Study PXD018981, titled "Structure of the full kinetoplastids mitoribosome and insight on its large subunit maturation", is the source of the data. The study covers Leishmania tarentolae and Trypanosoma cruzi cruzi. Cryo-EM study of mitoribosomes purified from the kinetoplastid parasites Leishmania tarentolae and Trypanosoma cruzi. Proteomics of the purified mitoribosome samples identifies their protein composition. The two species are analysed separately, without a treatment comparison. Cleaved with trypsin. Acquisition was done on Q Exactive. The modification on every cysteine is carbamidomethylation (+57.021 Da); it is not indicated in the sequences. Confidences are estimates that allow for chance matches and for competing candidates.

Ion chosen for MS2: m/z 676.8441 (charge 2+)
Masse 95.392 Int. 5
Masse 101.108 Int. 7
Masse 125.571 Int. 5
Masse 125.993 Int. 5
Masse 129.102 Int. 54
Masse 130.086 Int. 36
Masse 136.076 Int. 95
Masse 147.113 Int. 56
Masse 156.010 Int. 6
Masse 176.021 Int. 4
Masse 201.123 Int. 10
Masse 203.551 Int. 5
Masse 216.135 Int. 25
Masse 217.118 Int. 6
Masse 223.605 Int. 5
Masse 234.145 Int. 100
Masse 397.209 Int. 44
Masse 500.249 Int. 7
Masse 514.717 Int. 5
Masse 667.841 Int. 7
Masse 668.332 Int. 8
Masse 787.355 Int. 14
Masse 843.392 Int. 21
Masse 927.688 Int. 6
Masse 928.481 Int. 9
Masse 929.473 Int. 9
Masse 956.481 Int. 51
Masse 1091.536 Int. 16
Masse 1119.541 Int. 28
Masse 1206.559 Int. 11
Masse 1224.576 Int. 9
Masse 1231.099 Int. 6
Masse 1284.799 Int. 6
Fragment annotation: [(147.11, "y1 +K"), (234.15, "y2 +S"), (397.21, "y3 +Y"), (500.25, "b4"), (843.39, "b8"), (956.48, "b9 +L"), (1119.54, "b10 +Y"), (1206.56, "b11 +S"), (129.10, "y1-H2O"), (130.09, "y1-NH3"), (216.14, "y2-H2O"), (217.12, "y2-NH3"), (201.12, "a2"), (928.48, "a9"), (667.84, "p-H2O^2"), (668.33, "p-NH3^2"), (101.11, "imm. K"), (136.08, "imm. Y")]
Proposed peptide: EVDRATNGLYSK
Posterior probability: 90%
Competing matches: none
PTMs: none | Formula: C57H93N17O21 | Bonds covered: 5 of 11 | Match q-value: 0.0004 | Observed mass: 1351.674 Da | Residues the ladder does not order: E1-R4, A5-G8